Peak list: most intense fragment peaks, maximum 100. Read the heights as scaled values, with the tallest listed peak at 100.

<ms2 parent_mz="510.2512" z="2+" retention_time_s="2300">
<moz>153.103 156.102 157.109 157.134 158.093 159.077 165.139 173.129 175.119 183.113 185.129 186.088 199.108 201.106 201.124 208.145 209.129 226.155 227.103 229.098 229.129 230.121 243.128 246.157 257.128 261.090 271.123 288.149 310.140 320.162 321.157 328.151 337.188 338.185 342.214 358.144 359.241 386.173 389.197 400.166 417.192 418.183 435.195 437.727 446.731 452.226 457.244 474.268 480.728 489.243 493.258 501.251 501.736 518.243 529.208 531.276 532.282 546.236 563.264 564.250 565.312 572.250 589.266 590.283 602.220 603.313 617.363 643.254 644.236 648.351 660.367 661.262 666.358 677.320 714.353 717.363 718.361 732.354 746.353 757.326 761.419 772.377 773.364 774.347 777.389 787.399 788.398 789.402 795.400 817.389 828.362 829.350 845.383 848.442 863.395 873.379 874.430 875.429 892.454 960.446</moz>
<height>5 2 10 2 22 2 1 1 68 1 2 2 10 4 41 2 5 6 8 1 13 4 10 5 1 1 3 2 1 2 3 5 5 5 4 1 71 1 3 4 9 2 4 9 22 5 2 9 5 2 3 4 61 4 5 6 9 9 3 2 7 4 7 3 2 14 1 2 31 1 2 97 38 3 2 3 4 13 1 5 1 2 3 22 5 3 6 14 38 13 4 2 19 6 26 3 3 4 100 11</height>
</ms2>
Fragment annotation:
m/z 175.119: y1
m/z 246.157: y2
m/z 359.241: y3
m/z 474.268: y4
m/z 603.313: y5
m/z 732.354: y6
m/z 863.395: y7
m/z 288.149: b2
m/z 417.192: b3
m/z 546.236: b4
m/z 661.262: b5
m/z 774.347: b6
m/z 845.383: b7
m/z 157.109: y1-H2O
m/z 158.093: y1-NH3
m/z 229.129: y2-NH3
m/z 342.214: y3-NH3
m/z 457.244: y4-NH3
m/z 271.123: b2-NH3
m/z 400.166: b3-NH3
m/z 529.208: b4-NH3
m/z 643.254: b5-H2O
m/z 644.236: b5-NH3
m/z 757.326: b6-NH3
m/z 828.362: b7-NH3
m/z 389.197: a3
m/z 518.243: a4
m/z 746.353: a6
m/z 817.389: a7
m/z 501.251: precursor-H2O^2
m/z 501.736: precursor-NH3^2
m/z 157.134: IA-CO internal
m/z 185.129: IA internal
m/z 261.090: ME internal
Proposed sequence: RMEEDIAR [high]
Mods: none
Theoretical neutral mass: 1018.4866 Da
Error: +1.2 ppm
Intensity explained: 54%
Bond coverage: 7 of 7
From protein: phosphoenolpyruvate--protein phosphotransferase (SPO3034, Q5LP18)
Residues: 265-272
Protein's organism: Ruegeria pomeroyi
Measured neutral mass: 1018.488 Da
Residues the ladder does not order: none
Apparently also in the isolation window: KPETINYR [z=2] - b2 226.155, y2 338.185, y3 452.226, y4 565.312, y5 666.358, y6 795.400, y7 892.454

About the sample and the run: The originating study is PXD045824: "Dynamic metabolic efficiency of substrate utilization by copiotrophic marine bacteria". The study covers Alteromonas macleodii and Ruegeria pomeroyi DSS-3. Experimental condition: strain: DSS-3; material: cells; medium: acetate. Proteolytic enzyme: trypsin. MS used: Orbitrap Fusion.